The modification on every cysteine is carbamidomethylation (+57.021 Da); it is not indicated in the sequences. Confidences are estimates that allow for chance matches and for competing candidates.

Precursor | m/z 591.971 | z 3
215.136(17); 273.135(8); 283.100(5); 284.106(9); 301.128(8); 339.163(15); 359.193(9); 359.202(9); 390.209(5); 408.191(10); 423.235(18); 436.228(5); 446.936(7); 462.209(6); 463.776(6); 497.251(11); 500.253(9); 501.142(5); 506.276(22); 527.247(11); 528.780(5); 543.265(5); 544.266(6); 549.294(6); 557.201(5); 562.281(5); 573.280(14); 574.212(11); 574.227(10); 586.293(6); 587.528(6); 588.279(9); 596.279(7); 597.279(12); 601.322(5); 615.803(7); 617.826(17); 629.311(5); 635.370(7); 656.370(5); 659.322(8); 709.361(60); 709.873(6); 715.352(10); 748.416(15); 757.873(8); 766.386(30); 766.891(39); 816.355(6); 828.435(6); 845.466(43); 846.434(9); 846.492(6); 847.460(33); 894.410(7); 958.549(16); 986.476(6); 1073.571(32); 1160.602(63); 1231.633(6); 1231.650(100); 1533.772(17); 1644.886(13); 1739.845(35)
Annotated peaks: {"y3 +PSR": 359.202, "y4 +F": 506.276, "y6 +NK": 748.416, "y7 +P": 845.466, "y7(2+)": 423.235, "y8 +I": 958.549, "y9 +D": 1073.571, "y10 +S": 1160.602, "y11 +A": 1231.650, "y12(2+) +W": 709.361, "y13(2+) +N": 766.386, "b4": 543.265, "b7 +ASD": 816.355, "y7-NH3": 828.435, "y9-NH3(2+)": 528.780, "y13-NH3(2+)": 757.873, "b3-H2O": 339.163, "b5-H2O": 596.279, "a2": 215.136, "precursor-NH3(3+)": 586.293, "internal NW-CO": 273.135, "internal NW": 301.128, "y13(2+) isotope": 766.891}
ID: EINWASDIPNKFPSR (almost certain, 99%)
PTMs: none
Formula: C80H120N22O24
Theoretical neutral mass: 1772.8846 Da
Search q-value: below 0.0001
Precursor neutral mass: 1772.891 Da

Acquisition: Source species: Flavobacterium johnsoniae. Protease used: trypsin. Spectra from timsTOF Pro.